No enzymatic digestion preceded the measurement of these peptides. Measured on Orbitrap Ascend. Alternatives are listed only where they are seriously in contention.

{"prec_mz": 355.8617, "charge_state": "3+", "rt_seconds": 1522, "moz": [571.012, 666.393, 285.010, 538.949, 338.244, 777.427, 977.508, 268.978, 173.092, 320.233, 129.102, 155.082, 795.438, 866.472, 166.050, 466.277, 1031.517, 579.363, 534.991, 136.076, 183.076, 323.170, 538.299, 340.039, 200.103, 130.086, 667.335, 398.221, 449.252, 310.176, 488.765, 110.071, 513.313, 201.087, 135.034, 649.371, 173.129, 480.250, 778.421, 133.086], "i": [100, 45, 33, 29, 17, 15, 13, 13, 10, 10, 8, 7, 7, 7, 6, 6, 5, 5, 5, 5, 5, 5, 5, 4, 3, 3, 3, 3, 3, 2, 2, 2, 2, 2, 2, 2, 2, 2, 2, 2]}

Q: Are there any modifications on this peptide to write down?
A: None to report.

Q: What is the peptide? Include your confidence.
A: AQAESLRYK
How sure: 99%
Runners-up: n/a

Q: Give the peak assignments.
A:
  310.176 y2+
  466.277 y3+
  579.363 y4+
  666.393 y5+
  795.438 y6+
  398.221 y6++
  866.472 y7+
  200.103 b2+
  129.102 y1-H2O+
  130.086 y1-NH3+
  449.252 y3-NH3+
  649.371 y5-NH3+
  777.427 y6-H2O+
  977.508 y8-NH3+
  488.765 y8-H2O++
  183.076 b2-NH3+
  136.076 Imm-Y